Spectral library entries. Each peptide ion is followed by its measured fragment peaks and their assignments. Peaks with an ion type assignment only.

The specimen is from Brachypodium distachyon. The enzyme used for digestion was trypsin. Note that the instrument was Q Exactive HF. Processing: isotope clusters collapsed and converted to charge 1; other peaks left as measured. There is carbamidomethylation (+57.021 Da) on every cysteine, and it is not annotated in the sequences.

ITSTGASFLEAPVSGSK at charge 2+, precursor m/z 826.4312
1. 120.081:12 <imm. F>
2. 129.102:30 <y1-H2O>
3. 130.086:9 <y1-NH3>
4. 147.113:20 <y1>
5. 159.077:7 <int TG>
6. 187.144:40 <a2>
7. 197.129:29 <b2-H2O>
8. 215.139:39 <b2>
9. 228.098:7 <int STG-H2O>
10. 246.109:6 <int STG>
11. 284.160:20 <b3-H2O>
12. 291.167:12 <y3>
13. 317.145:9 <int STGA>
14. 378.198:33 <y4>
15. 385.209:9 <b4-H2O>
16. 574.321:100 <y6>
17. 645.357:70 <y7>
18. 756.387:8 <y8-H2O>
19. 774.401:60 <y8>
20. 887.487:64 <y9>
21. 1034.551:43 <y10>
22. 1121.584:68 <y11>
23. 1192.620:11 <y12>
24. 1249.646:34 <y13>
25. 1437.711:9 <y15>
How sure: 99%

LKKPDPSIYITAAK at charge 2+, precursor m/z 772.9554
1. 129.102:100 <y1-H2O>
2. 130.087:4 <y1-NH3>
3. 136.076:7 <imm. Y>
4. 147.113:6 <y1>
5. 218.151:3 <y2>
6. 242.186:26 <b2>
7. 298.178:1 <int PSI>
8. 341.183:5 <int KPD>
9. 370.284:5 <b3>
10. 390.235:3 <y4>
11. 482.274:2 <y9²⁺>
12. 503.321:1 <y5>
13. 582.361:5 <b5>
14. 666.379:2 <y6>
15. 673.321:2 <int PDPSIY>
16. 963.553:22 <y9>
17. 1078.565:2 <y10>
18. 1175.630:49 <y11>
19. 1303.720:18 <y12>
How sure: 99%

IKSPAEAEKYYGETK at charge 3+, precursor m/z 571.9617
1. 129.102:100 <y1-H2O>
2. 130.087:7 <y1-NH3>
3. 136.076:31 <imm. Y>
4. 147.113:13 <y1>
5. 242.187:9 <b2>
6. 248.161:10 <y2>
7. 249.160:27 <b5²⁺>
8. 311.206:6 <b3-H2O>
9. 329.219:4 <b3>
10. 434.224:4 <y4>
11. 597.289:3 <y5>
12. 760.356:6 <y6>
13. 888.446:3 <y7>
14. 1017.486:5 <y8>
15. 1088.522:5 <y9>
16. 1217.565:3 <y10>
17. 1385.659:20 <y12>
18. 1454.684:5 <y13-H2O>
19. 1472.692:31 <y13>
How sure: 99%